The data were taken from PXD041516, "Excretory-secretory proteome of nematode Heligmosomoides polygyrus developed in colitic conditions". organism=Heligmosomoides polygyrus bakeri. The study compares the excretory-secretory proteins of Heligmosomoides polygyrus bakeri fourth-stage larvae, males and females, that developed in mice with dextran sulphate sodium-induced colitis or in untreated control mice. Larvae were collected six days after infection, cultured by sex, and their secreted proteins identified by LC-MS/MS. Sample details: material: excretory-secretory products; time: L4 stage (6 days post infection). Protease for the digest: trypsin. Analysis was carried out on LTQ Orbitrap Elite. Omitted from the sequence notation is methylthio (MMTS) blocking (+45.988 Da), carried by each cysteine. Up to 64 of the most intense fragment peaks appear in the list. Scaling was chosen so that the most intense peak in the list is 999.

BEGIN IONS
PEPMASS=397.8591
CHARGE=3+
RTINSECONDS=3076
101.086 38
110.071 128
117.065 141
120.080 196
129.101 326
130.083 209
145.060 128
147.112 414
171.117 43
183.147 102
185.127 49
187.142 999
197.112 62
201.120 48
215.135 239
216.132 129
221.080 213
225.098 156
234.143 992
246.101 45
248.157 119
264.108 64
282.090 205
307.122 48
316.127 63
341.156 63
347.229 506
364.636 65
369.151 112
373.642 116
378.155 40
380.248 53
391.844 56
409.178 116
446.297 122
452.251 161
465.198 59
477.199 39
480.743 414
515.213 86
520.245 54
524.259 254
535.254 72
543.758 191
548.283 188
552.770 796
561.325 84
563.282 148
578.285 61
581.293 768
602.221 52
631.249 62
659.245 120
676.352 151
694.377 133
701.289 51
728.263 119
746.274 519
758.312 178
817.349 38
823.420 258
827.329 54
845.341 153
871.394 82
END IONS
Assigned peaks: 110.071 is imm. H; 117.065 is a2+; 120.080 is imm. F; 129.101 is y1-H2O+; 145.060 is b2+; 147.112 is y1+; 216.132 is y2-H2O+; 225.098 is internal SH; 234.143 is y2+; 307.122 is b6-H2O++; 316.127 is b6++; 341.156 is a4+; 347.229 is y3+; 364.636 is b7-H2O++; 369.151 is b4+; 373.642 is b7++; 446.297 is y4+; 477.199 is internal FDDV; 480.743 is y8++; 524.259 is y9++; 552.770 is y10++; 561.325 is y5+; 631.249 is b6+; 676.352 is y6+; 728.263 is b7-H2O+; 746.274 is b7+; 817.349 is a8+; 823.420 is y7+; 827.329 is b8-H2O+; 845.341 is b8+
Candidates:
* SGSHFDDVISK (99%)
PTMs: none; Chemical formula: C51H78N14O19; Calculated mass: 1190.5568 Da; Explained intensity: 57%; Protein match: F-BAR domain-containing protein (HPBE_LOCUS9834, A0A3P7ZEG5); Position in protein: 443-453; Protein's organism: Heligmosomoides polygyrus; Order taken from the database: none